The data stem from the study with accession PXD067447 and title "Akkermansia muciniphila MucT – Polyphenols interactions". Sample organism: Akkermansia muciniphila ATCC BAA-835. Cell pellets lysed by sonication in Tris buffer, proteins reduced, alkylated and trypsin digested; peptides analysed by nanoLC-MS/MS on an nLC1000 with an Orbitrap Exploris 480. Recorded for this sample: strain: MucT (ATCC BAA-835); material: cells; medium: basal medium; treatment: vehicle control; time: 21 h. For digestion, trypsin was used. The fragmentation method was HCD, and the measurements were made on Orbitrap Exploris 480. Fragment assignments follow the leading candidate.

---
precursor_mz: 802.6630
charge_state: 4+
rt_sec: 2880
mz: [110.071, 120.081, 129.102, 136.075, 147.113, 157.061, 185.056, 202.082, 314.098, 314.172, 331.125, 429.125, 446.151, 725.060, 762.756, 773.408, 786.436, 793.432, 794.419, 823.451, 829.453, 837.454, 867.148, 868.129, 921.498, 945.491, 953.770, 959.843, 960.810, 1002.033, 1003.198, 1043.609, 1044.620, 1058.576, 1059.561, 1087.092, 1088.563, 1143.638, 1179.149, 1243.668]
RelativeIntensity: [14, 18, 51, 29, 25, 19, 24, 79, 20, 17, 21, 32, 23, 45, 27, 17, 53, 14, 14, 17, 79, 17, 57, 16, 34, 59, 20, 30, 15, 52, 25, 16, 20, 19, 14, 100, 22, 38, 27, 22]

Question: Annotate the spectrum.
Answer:
ion	m/z
y1	147.113
y14^2+	773.408
y15^2+	837.454
y17^2+	945.491
y18^2+	1002.033
y19^2+	1058.576
y20^2+	1087.092
y20^3+	725.060
y21^2+	1143.638
y21^3+	762.756
y22^2+	1179.149
y22^3+	786.436
y23^2+	1243.668
y23^3+	829.453
y24^3+	867.148
y25^3+	921.498
y26^3+	959.843
b2	202.082
b3	331.125
b4	446.151
y1-H2O	129.102
b2-NH3	185.056
b3-NH3	314.098
b4-NH3	429.125
int. LEA	314.172
immonium Y	136.075

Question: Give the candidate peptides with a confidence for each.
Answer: SNEDYLEAIGLLSEKNGTAQVRDIAEMLK (99%)

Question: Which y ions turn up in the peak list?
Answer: y1, y14, y15, y17, y18, y19, y20, y21, y22, y23, y24, y25 and y26.

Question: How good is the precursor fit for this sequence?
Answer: By calculation the m/z is 802.6605, which means an error of +3.1 ppm.